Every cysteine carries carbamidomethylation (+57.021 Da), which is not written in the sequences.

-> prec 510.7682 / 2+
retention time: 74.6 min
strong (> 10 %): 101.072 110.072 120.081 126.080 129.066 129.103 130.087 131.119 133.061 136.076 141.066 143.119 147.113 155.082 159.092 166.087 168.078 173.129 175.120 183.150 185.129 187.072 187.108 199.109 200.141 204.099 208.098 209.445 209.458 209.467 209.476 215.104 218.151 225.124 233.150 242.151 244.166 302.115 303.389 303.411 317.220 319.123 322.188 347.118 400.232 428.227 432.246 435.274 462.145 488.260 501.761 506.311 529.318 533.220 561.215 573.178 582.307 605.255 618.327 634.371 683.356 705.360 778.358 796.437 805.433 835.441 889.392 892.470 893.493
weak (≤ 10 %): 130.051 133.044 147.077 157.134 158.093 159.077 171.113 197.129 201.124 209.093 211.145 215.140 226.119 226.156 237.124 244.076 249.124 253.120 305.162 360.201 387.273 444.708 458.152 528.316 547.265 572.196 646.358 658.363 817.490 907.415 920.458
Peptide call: QGSNQAIRF
Reliability: 95%
Alternatives: n/a
Formula: C43H69N15O14 | Calculated monoisotopic mass: 1019.5148 Da | Precursor mass error: +6.9 ppm | Explained intensity: 16% | Bond coverage: 7 of 8 | Peptide ends: one end was not made by the enzyme
Annotated peaks: 101.072 = a1, 120.081 = imm(F), 158.093 = a2, 166.087 = y1, 168.078 = b2-H2O, 305.162 = y2-NH3, 322.188 = y2, 428.227 = b8++, 435.274 = y3, 501.761 = precursor-H2O++, 506.311 = y4, 634.371 = y5, 835.441 = y7, 892.470 = y8

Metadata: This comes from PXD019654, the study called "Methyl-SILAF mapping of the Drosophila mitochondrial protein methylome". Sampled organism(s): Drosophila melanogaster. Protease used: trypsin. Fragmentation: HCD.